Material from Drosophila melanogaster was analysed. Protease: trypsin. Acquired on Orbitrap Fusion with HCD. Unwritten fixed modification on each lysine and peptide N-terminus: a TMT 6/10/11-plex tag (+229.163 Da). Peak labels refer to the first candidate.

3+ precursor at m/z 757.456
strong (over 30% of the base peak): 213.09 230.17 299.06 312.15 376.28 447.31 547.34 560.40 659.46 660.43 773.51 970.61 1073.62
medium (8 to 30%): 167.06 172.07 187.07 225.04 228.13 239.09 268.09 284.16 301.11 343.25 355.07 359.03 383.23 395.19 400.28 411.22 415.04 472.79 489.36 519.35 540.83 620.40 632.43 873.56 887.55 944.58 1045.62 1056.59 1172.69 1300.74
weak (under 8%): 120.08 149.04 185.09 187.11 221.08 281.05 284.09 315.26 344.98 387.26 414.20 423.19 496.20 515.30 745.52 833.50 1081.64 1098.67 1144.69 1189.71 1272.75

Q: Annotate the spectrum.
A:
ion	m/z
b4	660.43
y3	560.40
b8	1073.62
y2	447.31
y1	376.28
y7	970.61
b5	773.51
y4	659.46
int(PD)	213.09
b3	547.34
int(PDV)	312.15
cleaved tag	230.17
b9	1172.69
b6	887.55
b10	1300.74
b7	944.58
a8	1045.62
int(NGE)	301.11
int(IN)	228.13
b1	343.25
y6	873.56
a4	632.43
int(PDVV)	411.22
b8-17	1056.59
int(GE)	187.07
int(NG)	172.07
b2	400.28
y8-18^2	540.83
a3	519.35
int(PD-28)	185.09
y8-17	1081.64
a1	315.26
a5	745.52
int(INGE)	414.20
Imm-F	120.08
a10	1272.75
a9	1144.69
y8	1098.67

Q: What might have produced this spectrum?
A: IGFLINGEVQPDVVLAK (confidence 0.99)

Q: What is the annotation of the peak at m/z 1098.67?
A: The ion at m/z 1098.67 is y8, corresponding to the last 8 residues (QPDVVLAK), charge 1+.

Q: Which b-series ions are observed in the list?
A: b1, b2, b3, b4, b5, b6, b7, b8, b9 and b10.

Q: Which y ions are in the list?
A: y1, y2, y3, y4, y6, y7 and y8.